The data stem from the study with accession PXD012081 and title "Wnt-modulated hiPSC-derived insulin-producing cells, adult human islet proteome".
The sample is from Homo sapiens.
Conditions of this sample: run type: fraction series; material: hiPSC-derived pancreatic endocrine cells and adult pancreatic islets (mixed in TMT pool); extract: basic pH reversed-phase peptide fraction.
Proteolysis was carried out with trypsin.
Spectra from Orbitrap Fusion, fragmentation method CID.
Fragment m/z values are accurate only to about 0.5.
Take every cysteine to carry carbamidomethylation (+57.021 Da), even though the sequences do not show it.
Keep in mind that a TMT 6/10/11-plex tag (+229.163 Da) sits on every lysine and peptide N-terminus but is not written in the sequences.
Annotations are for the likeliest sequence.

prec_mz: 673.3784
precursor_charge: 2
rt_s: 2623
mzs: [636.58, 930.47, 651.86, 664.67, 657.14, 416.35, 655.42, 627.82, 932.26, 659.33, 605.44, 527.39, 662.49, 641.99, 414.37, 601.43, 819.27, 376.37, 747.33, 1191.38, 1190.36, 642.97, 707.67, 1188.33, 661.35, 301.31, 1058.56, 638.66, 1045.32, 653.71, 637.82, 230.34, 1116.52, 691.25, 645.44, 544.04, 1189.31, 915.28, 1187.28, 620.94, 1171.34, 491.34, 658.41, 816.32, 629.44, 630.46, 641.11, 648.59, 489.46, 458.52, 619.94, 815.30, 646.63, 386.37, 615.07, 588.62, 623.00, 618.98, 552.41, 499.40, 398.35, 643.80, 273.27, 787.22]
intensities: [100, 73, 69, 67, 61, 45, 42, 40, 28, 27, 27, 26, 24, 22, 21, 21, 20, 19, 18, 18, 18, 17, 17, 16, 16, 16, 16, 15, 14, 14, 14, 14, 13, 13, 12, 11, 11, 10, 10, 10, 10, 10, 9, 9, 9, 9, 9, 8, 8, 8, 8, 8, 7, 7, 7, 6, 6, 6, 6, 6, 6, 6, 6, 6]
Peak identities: a1 273.27, b1 301.31, a2 386.37, y3-18 398.35, b2 414.37, y3 416.35, a3 499.40, b3 527.39, b4 655.42, parent-18(2+) 664.67, y5 691.25, b5 815.30, y6 819.27, b6 930.47, y7 932.26, y8 1045.32, b7 1058.56
Candidate: ALIQCDQLR (99%)
PTMs: only the fixed ones
Elemental formula: C54[13C]4H101N16[15N]O17S
Theoretical neutral mass: 1344.7387 Da
Explained intensity: 34%
Protein: Serologically defined colon cancer antigen 8 (SDCCAG8, Q86SQ7)
Species: Homo sapiens
Measured neutral mass: 1344.742 Da
Residues the ladder does not order: L8-R9